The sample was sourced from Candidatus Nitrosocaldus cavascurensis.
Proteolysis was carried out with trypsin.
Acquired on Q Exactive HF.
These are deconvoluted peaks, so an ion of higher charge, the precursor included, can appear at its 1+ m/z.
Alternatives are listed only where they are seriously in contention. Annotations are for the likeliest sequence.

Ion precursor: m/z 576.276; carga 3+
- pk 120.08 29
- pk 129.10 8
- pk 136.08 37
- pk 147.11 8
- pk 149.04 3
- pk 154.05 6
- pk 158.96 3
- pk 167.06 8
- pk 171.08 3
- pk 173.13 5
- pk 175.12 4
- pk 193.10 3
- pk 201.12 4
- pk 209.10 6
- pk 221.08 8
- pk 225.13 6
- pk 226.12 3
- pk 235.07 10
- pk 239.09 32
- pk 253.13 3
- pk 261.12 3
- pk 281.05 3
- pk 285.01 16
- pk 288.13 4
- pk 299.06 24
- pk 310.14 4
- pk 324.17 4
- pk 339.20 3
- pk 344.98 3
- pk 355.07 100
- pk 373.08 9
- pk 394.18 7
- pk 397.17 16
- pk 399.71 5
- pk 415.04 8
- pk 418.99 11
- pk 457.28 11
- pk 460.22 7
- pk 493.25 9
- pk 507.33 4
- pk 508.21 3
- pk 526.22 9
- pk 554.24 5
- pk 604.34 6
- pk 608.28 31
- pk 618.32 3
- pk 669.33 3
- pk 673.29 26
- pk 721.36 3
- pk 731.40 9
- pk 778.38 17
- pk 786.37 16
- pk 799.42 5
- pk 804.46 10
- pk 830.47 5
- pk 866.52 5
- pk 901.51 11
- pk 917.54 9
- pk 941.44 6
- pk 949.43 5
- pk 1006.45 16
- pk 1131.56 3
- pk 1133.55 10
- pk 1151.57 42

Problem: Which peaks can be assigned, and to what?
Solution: 147.11 is y1; 310.14 is y2; 397.17 is y3; 526.22 is y4; 673.29 is y5; 786.37 is y6; 949.43 is y7; 1006.45 is y8; 209.10 is b2; 394.18 is b4; 493.25 is b5; 608.28 is b6; 721.36 is b7; 778.38 is b8; 941.44 is b9; 129.10 is y1-H2O; 508.21 is y4-H2O; 120.08 is imm(F); 136.08 is imm(Y)

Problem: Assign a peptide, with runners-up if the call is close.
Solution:
* HAANVDIGYLFESM[Dioxidation]K | 90%

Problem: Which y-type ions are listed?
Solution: y1, y2, y3, y4, y5, y6, y7 and y8.